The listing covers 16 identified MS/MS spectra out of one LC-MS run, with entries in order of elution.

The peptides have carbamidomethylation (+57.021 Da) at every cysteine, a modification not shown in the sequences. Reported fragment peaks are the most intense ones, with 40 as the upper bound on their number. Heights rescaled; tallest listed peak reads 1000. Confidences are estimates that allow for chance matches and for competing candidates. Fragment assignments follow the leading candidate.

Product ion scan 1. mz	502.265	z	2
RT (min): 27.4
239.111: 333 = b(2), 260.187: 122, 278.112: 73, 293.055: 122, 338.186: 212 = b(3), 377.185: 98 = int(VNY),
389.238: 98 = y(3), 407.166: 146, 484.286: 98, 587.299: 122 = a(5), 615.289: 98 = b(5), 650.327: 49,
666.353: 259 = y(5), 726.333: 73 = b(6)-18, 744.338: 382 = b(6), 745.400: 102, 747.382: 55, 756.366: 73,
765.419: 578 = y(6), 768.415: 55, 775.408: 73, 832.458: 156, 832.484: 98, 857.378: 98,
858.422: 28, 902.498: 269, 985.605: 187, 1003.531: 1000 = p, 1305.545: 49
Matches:
1. THVNYEIK	very high

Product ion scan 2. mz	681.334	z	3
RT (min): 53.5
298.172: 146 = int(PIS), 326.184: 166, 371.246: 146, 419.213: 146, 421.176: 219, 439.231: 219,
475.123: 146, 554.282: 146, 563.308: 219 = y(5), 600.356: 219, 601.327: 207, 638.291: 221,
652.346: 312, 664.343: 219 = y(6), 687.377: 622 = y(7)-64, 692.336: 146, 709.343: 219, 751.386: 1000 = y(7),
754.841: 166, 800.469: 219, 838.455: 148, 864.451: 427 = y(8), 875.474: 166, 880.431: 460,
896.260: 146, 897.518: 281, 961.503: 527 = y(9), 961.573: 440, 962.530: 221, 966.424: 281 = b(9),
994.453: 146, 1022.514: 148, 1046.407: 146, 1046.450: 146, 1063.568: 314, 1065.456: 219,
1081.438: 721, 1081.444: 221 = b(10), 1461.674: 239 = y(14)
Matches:
1. SVQEHAGEQDPISTM(ox)GAIR	high

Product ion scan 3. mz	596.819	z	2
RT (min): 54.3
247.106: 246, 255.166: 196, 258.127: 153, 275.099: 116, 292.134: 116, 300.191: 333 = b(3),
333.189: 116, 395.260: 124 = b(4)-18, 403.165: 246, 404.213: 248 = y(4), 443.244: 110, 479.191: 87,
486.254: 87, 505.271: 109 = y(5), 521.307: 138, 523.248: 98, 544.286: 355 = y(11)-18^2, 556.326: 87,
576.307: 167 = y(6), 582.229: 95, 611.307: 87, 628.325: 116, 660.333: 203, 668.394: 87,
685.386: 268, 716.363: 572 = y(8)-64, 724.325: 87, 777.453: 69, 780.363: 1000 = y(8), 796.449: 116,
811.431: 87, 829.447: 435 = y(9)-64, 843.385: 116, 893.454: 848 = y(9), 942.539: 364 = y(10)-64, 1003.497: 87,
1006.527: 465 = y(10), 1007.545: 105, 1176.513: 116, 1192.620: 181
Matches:
1. SVILGM(ox)ATAGEK	very high

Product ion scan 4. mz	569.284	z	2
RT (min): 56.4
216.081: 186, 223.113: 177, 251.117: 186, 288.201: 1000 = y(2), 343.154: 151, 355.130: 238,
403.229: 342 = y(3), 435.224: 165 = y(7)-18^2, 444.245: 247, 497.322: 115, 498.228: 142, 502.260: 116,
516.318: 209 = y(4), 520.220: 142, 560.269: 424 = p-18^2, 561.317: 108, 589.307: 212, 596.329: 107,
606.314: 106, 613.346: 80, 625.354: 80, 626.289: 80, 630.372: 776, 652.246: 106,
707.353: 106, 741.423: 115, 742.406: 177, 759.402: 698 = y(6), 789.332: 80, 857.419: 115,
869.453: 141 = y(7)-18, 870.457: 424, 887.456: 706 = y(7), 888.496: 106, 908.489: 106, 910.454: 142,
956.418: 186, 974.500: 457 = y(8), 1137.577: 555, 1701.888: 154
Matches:
1. YSQENLDLR	very high

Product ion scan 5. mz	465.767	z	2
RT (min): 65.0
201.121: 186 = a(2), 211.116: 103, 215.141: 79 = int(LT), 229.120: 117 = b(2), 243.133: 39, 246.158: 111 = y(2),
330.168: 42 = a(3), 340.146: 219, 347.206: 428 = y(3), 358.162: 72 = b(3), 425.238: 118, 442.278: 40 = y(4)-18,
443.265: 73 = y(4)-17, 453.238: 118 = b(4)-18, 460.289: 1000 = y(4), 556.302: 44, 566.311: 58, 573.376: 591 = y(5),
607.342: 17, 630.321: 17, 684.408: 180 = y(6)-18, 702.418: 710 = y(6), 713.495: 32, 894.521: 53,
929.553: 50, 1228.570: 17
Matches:
1. EVEILTAR	very high

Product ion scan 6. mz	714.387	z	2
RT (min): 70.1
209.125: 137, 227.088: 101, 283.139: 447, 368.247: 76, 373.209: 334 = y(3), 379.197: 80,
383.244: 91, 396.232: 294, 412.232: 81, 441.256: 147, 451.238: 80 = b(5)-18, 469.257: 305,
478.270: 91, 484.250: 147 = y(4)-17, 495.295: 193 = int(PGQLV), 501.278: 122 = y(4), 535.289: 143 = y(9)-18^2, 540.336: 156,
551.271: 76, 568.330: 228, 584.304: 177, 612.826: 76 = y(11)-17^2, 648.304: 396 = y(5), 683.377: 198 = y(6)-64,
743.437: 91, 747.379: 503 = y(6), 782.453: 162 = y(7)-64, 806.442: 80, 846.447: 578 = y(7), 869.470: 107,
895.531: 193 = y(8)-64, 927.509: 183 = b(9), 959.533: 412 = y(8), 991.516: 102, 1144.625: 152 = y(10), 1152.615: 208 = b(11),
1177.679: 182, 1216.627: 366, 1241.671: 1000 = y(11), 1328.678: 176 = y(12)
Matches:
1. VSPGQLVVM(ox)QPEK	very high

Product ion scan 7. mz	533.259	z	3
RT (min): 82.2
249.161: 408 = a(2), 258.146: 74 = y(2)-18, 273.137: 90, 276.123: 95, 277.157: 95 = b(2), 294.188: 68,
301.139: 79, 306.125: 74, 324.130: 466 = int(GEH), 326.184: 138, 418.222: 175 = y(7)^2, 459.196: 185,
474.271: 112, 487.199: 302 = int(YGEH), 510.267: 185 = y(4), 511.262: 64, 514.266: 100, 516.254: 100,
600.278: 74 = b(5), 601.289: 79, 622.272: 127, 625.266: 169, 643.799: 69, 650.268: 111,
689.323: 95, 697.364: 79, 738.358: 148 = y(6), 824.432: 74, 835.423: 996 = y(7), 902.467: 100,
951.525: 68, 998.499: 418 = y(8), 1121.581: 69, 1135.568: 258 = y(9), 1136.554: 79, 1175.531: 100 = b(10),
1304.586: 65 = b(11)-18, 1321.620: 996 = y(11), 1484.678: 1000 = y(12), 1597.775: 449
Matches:
1. LYGEHYPLDSFEK	very high

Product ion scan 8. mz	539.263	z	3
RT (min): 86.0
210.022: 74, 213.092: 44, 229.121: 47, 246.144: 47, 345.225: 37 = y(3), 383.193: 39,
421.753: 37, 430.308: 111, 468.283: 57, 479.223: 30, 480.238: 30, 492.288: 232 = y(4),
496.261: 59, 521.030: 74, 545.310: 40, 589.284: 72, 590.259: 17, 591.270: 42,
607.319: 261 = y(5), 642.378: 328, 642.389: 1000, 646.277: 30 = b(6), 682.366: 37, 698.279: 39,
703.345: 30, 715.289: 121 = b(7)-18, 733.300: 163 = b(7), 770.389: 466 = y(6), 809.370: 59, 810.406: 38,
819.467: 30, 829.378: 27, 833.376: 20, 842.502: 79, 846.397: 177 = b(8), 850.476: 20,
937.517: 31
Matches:
1. GSKEDESIYDFVAR	high

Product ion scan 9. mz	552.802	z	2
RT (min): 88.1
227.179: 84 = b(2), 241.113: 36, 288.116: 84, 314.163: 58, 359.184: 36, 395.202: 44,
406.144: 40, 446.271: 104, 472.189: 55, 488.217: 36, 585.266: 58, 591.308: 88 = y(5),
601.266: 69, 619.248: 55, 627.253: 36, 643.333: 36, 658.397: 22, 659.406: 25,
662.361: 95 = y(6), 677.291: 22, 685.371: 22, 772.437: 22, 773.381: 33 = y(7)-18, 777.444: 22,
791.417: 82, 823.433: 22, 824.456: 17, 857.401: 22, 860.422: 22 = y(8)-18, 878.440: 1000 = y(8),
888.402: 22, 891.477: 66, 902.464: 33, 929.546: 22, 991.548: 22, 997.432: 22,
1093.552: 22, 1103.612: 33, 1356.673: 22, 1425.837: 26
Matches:
1. LISEAMAELK	high

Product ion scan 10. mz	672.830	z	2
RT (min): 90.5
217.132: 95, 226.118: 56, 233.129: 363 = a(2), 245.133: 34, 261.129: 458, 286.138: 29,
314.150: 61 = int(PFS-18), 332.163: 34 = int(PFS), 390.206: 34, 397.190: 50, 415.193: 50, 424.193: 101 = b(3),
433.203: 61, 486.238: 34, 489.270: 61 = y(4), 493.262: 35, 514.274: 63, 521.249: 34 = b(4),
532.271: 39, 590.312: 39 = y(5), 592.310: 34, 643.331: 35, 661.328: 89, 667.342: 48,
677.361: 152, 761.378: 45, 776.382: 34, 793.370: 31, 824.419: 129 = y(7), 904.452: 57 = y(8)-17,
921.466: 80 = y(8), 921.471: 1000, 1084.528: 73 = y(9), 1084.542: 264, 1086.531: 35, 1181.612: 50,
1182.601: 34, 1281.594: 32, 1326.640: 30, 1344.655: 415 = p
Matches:
1. YPYPFSTVENK	very high

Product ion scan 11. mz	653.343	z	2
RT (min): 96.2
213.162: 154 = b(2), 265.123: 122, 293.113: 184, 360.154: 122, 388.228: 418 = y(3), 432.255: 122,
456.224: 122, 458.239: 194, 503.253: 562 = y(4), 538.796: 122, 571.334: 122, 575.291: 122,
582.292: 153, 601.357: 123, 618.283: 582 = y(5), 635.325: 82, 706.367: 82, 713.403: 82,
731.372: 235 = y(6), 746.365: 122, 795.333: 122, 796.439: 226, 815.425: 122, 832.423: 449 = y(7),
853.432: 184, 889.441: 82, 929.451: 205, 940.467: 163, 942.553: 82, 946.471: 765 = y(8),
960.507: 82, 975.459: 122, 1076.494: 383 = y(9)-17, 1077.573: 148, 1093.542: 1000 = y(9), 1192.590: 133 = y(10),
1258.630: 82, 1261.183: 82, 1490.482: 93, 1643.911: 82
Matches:
1. LVFNTLDDVNR	very high

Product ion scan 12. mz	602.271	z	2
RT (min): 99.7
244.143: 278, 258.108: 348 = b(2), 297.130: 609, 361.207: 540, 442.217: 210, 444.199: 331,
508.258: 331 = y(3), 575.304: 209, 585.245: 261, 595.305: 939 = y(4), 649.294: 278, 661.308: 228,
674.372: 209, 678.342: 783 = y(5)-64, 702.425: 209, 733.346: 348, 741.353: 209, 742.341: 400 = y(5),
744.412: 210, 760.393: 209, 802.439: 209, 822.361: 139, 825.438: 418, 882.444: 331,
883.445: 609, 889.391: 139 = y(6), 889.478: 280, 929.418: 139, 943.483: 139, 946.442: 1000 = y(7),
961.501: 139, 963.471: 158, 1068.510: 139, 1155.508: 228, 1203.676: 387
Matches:
1. EQGFM(ox)SFWR	very high

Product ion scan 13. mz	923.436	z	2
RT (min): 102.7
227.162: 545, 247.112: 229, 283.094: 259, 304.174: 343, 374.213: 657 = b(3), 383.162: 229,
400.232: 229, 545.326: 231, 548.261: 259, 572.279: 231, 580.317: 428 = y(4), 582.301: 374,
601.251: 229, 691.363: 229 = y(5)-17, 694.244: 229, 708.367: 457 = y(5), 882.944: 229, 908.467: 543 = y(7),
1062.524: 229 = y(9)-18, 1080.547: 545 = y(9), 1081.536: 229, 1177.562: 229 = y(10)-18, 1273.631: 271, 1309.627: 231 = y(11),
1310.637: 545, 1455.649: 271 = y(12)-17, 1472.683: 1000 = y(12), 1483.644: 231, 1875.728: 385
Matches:
1. LIM(ox)YNDGDSLQYIER	high

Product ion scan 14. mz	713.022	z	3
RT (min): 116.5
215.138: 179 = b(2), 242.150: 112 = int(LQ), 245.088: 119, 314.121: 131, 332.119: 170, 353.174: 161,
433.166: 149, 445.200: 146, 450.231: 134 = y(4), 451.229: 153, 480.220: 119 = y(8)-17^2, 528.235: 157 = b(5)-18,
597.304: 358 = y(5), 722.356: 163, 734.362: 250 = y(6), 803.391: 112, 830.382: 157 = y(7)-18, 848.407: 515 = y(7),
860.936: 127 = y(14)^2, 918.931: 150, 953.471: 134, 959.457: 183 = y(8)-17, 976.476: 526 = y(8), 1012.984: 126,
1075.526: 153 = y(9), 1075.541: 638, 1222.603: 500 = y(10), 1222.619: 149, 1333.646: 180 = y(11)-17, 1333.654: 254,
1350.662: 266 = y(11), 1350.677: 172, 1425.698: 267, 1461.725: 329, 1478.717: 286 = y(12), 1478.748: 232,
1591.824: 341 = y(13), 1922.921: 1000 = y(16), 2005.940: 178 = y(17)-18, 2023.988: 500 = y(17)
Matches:
1. ITSDELQQFVQNHFTSSR	very high

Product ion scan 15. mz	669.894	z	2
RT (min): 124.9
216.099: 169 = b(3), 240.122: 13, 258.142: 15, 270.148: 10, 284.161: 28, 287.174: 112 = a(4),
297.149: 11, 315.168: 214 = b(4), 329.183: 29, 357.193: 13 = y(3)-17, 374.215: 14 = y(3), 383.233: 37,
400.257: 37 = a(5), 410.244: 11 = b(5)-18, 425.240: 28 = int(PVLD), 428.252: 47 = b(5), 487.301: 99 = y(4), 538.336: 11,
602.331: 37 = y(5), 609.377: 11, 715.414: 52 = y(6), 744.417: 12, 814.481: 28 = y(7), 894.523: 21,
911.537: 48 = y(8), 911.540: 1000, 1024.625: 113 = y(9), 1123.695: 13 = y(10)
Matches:
1. SGAVIPVLDLAQR	very high

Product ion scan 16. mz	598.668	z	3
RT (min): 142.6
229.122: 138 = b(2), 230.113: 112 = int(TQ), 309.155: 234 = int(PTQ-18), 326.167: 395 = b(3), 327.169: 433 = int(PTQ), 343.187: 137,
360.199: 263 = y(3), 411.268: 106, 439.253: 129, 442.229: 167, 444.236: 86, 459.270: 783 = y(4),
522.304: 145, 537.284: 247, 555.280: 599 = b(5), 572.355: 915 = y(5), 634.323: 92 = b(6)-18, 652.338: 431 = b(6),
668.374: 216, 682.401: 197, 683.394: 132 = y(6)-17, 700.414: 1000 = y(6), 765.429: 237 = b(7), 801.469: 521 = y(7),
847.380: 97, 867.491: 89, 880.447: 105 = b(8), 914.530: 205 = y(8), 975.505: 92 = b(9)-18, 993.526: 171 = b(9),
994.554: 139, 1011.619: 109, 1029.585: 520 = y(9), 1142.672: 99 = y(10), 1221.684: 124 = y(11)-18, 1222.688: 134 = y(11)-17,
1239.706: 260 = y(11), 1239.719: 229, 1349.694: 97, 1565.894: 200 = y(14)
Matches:
1. IDPTQPIDLTQLVNAR	very high

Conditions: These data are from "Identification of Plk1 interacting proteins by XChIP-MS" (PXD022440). Organism: Xenopus laevis. The study asks which chromatin-bound and nuclear proteins interact with Polo-like kinase 1 during unperturbed DNA replication in Xenopus egg extracts. Sperm nuclei replicated in extract for 15 or 60 minutes were cross-linked, their chromatin was sheared, and it was immunoprecipitated with anti-Plk1 or pre-immune control serum before shotgun proteomics. The sample: material: chromatin immunoprecipitate from sperm nuclei replicated in egg extract; extract: formaldehyde cross-linked chromatin immunoprecipitation, in-gel tryptic digest. Peptides were generated by digestion with trypsin. Acquired on TripleTOF 4600.